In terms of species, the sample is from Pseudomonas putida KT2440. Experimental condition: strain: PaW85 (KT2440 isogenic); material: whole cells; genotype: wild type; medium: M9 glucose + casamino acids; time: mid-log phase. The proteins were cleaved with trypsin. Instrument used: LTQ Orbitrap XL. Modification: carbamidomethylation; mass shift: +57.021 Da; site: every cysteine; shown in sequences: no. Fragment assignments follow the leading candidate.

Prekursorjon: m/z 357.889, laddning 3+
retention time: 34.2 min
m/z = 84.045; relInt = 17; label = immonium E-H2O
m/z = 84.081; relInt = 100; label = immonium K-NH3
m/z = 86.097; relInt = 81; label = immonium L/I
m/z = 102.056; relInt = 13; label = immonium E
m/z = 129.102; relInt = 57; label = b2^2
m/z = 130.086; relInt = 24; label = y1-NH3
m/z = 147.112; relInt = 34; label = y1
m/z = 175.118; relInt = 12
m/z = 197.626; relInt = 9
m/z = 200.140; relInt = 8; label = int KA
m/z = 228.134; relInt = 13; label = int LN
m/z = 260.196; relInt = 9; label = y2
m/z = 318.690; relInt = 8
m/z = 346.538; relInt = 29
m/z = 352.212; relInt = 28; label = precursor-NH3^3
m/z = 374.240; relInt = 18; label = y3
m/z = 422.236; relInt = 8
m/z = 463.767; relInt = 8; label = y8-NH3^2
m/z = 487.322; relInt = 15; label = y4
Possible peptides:
- KKAEQLNIK (99%)
Elemental formula: C47H86N14O14; Calculated mass: 1070.6448 Da; Protein: Periplasmic cystine-binding protein (fliY, Q88RA6); Location: 133-141; Taxon: Pseudomonas putida